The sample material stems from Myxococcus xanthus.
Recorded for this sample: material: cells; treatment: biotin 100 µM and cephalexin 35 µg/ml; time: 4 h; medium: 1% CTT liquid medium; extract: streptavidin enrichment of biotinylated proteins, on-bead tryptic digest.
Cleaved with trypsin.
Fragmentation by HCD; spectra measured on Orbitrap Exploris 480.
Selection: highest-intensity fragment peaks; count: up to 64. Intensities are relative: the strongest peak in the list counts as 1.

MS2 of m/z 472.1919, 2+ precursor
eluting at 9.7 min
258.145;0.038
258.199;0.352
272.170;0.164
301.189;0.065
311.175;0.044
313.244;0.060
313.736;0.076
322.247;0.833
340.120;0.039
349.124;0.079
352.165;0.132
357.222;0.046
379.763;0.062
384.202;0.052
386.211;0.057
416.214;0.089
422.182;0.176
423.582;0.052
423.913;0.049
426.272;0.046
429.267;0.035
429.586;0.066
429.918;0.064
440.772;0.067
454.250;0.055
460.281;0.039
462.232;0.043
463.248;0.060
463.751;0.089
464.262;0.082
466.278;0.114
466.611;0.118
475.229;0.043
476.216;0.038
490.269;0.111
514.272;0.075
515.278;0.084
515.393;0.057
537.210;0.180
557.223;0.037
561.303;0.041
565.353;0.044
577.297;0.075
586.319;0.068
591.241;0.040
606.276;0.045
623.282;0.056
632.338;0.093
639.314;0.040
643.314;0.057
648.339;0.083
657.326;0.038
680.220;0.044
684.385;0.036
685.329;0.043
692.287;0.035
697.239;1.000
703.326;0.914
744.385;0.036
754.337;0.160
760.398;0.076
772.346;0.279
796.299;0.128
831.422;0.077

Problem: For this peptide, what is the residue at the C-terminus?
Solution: Arginine, i.e. R.

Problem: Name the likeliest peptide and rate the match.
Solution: FVC[+57.0215]DSC[+57.0215]R (95%)

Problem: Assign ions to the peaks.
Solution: 422.18 = y3 | 537.21 = y4 | 697.24 = y5 | 349.12 = y5²⁺ | 680.22 = y5-NH3 | 340.12 = y5-H2O²⁺